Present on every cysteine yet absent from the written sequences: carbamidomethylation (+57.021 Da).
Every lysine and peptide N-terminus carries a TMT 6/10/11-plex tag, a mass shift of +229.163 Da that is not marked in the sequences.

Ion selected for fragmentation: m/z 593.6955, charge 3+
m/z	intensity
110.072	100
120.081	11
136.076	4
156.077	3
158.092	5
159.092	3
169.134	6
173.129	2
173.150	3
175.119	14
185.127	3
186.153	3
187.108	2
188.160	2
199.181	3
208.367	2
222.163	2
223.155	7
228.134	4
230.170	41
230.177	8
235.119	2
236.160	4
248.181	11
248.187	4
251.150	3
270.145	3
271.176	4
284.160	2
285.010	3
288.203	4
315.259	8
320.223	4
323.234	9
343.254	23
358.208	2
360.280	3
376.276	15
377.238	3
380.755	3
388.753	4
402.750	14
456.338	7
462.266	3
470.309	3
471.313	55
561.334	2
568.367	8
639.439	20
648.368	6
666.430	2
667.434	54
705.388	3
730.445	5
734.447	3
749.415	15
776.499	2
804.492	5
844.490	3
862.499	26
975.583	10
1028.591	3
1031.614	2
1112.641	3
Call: IQPVHILTSVSSLR
Estimated probability: 99%
Molecular formula: C77[13C]4H140N21[15N]O22; Cleavages seen: 12 of 13; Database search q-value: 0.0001; Organism: Homo sapiens; Precursor neutral mass: 1778.065 Da; Stretches of unproven order: none
Labelled peaks: 110.072 Imm-H, 158.092 y1-NH3, 175.119 y1, 187.108 int(SV), 223.155 int(HI-CO), 230.170 tag ion, 251.150 int(HI), 271.176 y2-NH3, 288.203 y2, 315.259 a1, 343.254 b1, 358.208 y3-NH3, 402.750 b5++, 462.266 y4, 471.313 b2, 561.334 y5, 568.367 b3, 639.439 a4, 648.368 y6, 667.434 b4, 749.415 y7, 776.499 a5, 804.492 b5, 844.490 y8-H2O, 862.499 y8, 975.583 y9, 1112.641 y10

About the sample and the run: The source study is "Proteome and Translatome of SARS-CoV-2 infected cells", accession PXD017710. Sample: Homo sapiens. The sample: run type: fraction series; material: cells; fraction: 8. Proteolysis: trypsin. For these measurements the instrument was Q Exactive HF and fragmentation was done by HCD.